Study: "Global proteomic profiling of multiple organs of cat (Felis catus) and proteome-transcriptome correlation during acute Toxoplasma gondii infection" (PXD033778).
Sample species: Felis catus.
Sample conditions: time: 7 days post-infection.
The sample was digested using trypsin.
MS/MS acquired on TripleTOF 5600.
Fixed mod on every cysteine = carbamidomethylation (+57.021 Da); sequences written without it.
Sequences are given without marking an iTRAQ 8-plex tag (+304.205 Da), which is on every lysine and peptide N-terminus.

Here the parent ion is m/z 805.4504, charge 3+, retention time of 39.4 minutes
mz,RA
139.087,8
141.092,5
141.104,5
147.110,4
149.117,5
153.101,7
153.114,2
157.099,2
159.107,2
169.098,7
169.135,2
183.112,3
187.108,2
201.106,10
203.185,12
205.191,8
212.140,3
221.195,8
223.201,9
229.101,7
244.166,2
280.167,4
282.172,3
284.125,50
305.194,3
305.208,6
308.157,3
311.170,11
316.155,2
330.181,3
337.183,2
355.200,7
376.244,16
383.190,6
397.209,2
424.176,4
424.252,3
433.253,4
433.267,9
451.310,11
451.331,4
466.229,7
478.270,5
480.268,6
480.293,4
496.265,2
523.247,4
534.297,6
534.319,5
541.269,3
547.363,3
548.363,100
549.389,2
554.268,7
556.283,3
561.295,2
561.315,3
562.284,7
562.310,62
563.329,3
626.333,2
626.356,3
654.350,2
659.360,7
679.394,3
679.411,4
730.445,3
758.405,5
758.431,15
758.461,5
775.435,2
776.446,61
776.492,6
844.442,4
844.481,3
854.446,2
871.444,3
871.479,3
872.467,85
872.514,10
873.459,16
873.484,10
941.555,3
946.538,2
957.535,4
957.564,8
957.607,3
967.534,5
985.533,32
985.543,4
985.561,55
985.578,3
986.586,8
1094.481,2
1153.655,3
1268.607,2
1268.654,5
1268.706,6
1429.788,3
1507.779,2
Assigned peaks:
451.310 → y1
548.363 → y2
679.411 → y3
776.446 → y4
1429.788 → y11
376.244 → b1
433.267 → b2
562.310 → b3
659.360 → b4
758.431 → b5
872.467 → b6
985.561 → b7
1153.655 → b9
1268.654 → b10
872.514 → y5-NH3
854.446 → b6-H2O
967.534 → b7-H2O
1507.779 → b13-H2O
534.319 → a3
844.481 → a6
957.564 → a7
311.170 → int(PVN)
383.190 → int(GEPV)
424.252 → int(PVNI)
305.208 → tag ion
Top candidate: AGEPVNIPADVTGLPMPK [very strong]
Modified residues: only the fixed ones | Chemical formula: C94[13C]14H180N26[15N]2O31S | Monoisotopic mass: 2413.3500 Da | Share of listed intensity explained: 55% | Bonds covered: 13 of 17 | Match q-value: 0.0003 | From protein: Titin (TTN, A0ABI8A553) | Protein positions: 17555-17572 | Residues whose order the peaks leave open: P8-A9, V11-L14